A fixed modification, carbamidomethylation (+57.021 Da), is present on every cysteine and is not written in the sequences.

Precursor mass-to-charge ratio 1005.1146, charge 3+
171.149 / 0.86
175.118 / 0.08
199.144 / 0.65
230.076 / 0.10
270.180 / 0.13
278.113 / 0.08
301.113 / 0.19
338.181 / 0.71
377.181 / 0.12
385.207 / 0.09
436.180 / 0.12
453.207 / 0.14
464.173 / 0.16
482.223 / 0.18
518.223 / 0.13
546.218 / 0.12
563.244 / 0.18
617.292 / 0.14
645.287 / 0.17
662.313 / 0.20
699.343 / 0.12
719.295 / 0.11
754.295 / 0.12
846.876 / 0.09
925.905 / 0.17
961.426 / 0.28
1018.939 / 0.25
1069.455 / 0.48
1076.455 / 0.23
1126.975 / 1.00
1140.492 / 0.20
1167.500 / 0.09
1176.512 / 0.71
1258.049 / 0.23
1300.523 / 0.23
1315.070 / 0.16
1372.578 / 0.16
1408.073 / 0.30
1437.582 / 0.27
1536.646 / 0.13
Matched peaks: y1 +R (175.118); y2 +Y (338.181); y3 +D (453.207); y6 +GED (754.295); y9 +PAF (1069.455); y10 +A (1140.492); y11 +C (1300.523); y12 +H (1437.582); y12²⁺ (719.295); y13 +V (1536.646); y15²⁺ +GV (846.876); y17²⁺ +GT (925.905); y18²⁺ +A (961.426); y19²⁺ +D (1018.939); y20²⁺ +D (1076.455); y21²⁺ +T (1126.975); y22²⁺ +V (1176.512); y23²⁺ +Y (1258.049); y24²⁺ +N (1315.070); y25²⁺ +D (1372.578); b2 +VV (199.144); b3 +A (270.180); b4 +D (385.207); b6 +NY (662.313); y3-NH3 (436.180); y22-H2O²⁺ (1167.500); b5-NH3 (482.223); b6-NH3 (645.287); a2 (171.149); DN internal (230.076); NY internal (278.113); ADN internal (301.113); NYV internal (377.181); ADNY internal (464.173)
Candidate: VVADNYVTDDAGTGVVHCAPAFGEDDYR
Confidence: firm, 99%
PTMs: only the fixed ones | Chemical formula: C129H189N35O47S | Monoisotopic mass: 3012.3196 Da

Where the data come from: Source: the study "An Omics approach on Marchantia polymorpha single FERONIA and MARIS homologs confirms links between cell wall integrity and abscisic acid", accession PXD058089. The sample was taken from Marchantia polymorpha. Experimental condition: run type: fraction series; material: thallus with rhizoids; pooled conditions: Tak-1, Tak-2, Mpfer-1, Mpmri-1; extract: strong cation exchange fractionation; fraction: SCX fraction 5. The digesting enzyme was trypsin. Setup: Q Exactive Plus, HCD.